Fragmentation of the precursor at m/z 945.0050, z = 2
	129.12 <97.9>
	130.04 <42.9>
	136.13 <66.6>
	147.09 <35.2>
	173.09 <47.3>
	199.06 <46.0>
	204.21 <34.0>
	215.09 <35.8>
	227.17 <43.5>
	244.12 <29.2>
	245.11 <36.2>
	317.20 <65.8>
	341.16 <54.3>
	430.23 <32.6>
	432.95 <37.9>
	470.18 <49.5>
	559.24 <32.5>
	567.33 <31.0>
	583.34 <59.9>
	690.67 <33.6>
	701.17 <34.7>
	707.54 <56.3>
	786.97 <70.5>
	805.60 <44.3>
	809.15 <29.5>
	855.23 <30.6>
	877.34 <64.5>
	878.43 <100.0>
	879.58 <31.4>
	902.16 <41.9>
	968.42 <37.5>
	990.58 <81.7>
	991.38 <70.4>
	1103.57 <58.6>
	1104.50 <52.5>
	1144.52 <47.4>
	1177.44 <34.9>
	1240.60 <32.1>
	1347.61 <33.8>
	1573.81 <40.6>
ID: TAGSPENEIIAVNYLLGK (0.99)
PTMs: none
Elemental formula: C84H137N21O28
Theoretical neutral mass: 1887.9942 Da
Matched intensity: 37%
Bonds covered: 9 of 17
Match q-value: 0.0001
Peak assignments:
y1-H2O 129.12
immonium Y 136.13
y1 147.09
b2 173.09
y2 204.21
y3 or b4 317.20
y4 430.23
y6 707.54
y14(2+) 786.97
y8 877.34
y9 990.58
y10 1103.57

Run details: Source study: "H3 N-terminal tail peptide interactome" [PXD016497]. Material from Xenopus laevis was analysed. Experimental condition: material: egg extract; extract: biotinylated H3.3 N-terminal tail peptide pull-down, streptavidin beads. Digested with trypsin. Run on Orbitrap Fusion, fragmented with HCD. Fragment tolerance: 0.5 m/z.